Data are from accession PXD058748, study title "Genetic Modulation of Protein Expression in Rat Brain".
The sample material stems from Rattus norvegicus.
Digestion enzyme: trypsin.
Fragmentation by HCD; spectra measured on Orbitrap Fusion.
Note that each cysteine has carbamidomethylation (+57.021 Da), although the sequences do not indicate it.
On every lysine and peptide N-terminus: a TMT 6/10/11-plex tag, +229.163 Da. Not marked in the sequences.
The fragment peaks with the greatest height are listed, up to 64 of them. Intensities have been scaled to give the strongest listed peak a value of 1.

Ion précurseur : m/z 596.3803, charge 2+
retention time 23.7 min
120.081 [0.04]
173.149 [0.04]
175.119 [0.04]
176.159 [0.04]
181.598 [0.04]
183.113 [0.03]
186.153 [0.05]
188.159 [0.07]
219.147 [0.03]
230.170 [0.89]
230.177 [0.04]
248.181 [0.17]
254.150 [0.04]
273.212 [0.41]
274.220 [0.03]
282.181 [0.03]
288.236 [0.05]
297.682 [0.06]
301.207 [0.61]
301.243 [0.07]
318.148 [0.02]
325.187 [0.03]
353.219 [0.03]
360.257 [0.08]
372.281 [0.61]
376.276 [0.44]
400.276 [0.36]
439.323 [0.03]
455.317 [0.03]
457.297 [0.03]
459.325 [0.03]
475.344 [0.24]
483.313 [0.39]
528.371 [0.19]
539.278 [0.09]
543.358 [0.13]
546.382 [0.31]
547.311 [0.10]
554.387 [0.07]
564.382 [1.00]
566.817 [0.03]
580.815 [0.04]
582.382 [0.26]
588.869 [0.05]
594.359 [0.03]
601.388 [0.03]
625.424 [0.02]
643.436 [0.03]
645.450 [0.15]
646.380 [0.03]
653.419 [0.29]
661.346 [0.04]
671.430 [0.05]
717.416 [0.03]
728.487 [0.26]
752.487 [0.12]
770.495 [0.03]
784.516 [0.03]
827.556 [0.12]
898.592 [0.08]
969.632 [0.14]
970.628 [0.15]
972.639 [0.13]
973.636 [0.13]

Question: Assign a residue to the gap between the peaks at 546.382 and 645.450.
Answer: The two peaks differ by 99.068; this matches valine (V), residue mass 99.068.

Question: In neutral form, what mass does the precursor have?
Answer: It is 1190.746 Da, since (m/z − 1.00728) × 2 gives that value.

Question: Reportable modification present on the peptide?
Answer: Yes, the peptide is modified: oxidation on M3.

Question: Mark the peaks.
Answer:
| m/z | ion |
|---|---|
| 230.170 | whole tag |
| 273.212 | a1 |
| 301.207 | b1 |
| 318.148 | internal M(+15.99)VA |
| 372.281 | a2 |
| 376.276 | y1 |
| 400.276 | b2 |
| 475.344 | y2 |
| 483.313 | b3-CH4SO |
| 528.371 | y3-H2O |
| 546.382 | y3 |
| 547.311 | b3 |
| 564.382 | precursor-CH4SO++ |
| 582.382 | b4-CH4SO |
| 645.450 | y4 |
| 646.380 | b4 |
| 653.419 | b5-CH4SO |
| 717.416 | b5 |
| 728.487 | y5-CH4SO |
| 752.487 | b6-CH4SO |
| 827.556 | y6-CH4SO |

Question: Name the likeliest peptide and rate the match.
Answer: AVM(+15.99)VAVK
Assignment confidence: 0.99